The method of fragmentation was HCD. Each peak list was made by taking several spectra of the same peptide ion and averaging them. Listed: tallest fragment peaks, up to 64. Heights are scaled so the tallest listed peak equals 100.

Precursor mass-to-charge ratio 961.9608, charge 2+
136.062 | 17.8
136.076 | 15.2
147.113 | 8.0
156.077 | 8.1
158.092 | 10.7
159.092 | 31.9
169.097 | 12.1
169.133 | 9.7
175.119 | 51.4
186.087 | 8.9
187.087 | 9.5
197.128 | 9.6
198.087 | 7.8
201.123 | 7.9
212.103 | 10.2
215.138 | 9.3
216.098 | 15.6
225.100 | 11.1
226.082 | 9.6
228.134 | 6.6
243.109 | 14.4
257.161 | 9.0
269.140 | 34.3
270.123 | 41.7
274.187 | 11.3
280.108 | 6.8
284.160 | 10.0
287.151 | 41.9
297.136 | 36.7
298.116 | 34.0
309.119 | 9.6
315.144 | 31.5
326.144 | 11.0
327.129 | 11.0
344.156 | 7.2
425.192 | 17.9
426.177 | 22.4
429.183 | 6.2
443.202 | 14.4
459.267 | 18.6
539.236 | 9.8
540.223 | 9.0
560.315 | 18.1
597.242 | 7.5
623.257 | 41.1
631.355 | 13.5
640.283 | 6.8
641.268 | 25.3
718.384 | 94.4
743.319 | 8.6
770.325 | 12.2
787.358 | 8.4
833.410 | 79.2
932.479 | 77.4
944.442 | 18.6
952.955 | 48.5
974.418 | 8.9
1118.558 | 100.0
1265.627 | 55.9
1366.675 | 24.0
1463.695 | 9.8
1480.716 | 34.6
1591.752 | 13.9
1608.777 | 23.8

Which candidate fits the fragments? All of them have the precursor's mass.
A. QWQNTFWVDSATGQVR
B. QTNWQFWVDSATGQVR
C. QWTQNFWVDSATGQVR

Answer: A
Matched b and y ions stand at 15 for A, 11 for B and 12 for C.

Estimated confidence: 99%
Peak annotations: 158.09 (y1-NH3), 159.09 (imm. W), 175.12 (y1), 186.09 (internal-GQ), 198.09 (internal-NT-H2O), 216.10 (internal-NT), 228.13 (internal-QV), 243.11 (internal-QN), 257.16 (y2-NH3), 274.19 (y2), 287.15 (a2), 297.14 (b2-H2O), 298.12 (b2-NH3), 315.14 (b2), 326.14 (internal-QNT-H2O), 344.16 (internal-QNT), 425.19 (b3-H2O), 426.18 (b3-NH3), 429.18 (internal-WQN), 443.20 (b3), 459.27 (y4), 539.24 (b4-H2O), 540.22 (b4-NH3), 560.32 (y5), 631.36 (y6), 640.28 (b5-H2O), 641.27 (b5-NH3), 718.38 (y7), 787.36 (b6-H2O), 833.41 (y8), 932.48 (y9), 952.96 (parent-H2O 2+), 974.42 (b7-NH3), 1118.56 (y10), 1265.63 (y11), 1366.68 (y12), 1463.70 (y13-NH3), 1480.72 (y13), 1591.75 (y14-NH3), 1608.78 (y14)